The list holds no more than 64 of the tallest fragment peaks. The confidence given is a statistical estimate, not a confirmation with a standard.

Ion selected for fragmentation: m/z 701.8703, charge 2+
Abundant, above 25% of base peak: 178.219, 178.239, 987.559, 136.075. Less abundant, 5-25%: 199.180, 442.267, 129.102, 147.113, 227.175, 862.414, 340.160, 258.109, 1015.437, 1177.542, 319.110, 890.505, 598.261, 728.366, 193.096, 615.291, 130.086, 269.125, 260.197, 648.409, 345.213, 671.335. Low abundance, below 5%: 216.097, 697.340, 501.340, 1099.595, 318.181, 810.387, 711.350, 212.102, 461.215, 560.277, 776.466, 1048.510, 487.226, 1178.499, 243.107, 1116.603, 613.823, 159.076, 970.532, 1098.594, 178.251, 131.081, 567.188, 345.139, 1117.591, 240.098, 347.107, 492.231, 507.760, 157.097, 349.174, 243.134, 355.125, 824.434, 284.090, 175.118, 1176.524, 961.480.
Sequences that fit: {"ASQEPNQFQLLK": "confident, 99%"}
Elemental formula: C62H99N17O20
Calculated monoisotopic mass: 1401.7252 Da
Precursor error: +0.6 ppm
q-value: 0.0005
Order not fixed by the main ion series: A1-S2, Q9-L10
Peak labels: 147.113 y_1, 260.197 y_2, 501.340 y_4, 648.409 y_5, 776.466 y_6, 890.505 y_7, 987.559 y_8, 1116.603 y_9, 159.076 b_2, 129.102 y_1-H2O, 130.086 y_1-NH3, 970.532 y_8-NH3, 1098.594 y_9-H2O, 613.823 y_10-H2O²⁺, 269.125 b_3-H2O, 131.081 a_2, 340.160 int PNQ, 345.139 int SQE, 487.226 int PNQF, 615.291 int PNQFQ, 728.366 int PNQFQL, 1099.595 y_9-H2O iso1

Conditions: The biological material was derived from Arabidopsis thaliana. Conditions of this sample: strain: Col-0; method: IP-MS, 140 min gradient, Orbitrap. Digestion of the proteins employed trypsin. Fragmentation was carried out by HCD.